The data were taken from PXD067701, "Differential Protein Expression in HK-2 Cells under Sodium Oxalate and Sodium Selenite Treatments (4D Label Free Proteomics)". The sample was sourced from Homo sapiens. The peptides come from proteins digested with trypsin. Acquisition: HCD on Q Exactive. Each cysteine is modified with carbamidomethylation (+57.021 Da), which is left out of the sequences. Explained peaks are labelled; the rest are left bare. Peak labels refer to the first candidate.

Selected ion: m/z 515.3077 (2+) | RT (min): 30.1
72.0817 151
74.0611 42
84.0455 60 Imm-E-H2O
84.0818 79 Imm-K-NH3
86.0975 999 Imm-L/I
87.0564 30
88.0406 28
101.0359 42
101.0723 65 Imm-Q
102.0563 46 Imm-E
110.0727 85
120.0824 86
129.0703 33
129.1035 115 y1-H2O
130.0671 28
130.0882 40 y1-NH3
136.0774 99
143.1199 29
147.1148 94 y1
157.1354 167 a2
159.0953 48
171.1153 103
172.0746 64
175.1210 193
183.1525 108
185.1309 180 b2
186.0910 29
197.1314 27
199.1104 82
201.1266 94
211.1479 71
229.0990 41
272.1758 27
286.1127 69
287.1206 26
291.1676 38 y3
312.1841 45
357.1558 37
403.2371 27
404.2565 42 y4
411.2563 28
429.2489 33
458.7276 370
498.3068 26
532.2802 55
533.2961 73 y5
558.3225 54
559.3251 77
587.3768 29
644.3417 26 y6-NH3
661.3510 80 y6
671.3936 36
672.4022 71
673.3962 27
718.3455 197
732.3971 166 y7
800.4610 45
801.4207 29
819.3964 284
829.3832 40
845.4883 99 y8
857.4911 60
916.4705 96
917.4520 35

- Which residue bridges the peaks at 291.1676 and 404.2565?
  The step is 113.0889; leucine or isoleucine (L/I) has residue mass 113.0841 and matches it.

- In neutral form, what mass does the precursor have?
  A neutral mass of 1028.601 Da follows from (m/z − 1.00728) × 2.

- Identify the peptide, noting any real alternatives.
  #1 LAIAQELGSK (confident, 99%)

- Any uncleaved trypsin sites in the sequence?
  None present.

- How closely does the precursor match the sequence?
  Expected m/z 515.3006; deviation +13.8 ppm.

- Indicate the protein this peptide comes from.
  RuvB-like 1 (RUVBL1, Q9Y265), residues 81 to 90.

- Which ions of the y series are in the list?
  y1, y3, y4, y5, y6, y7 and y8.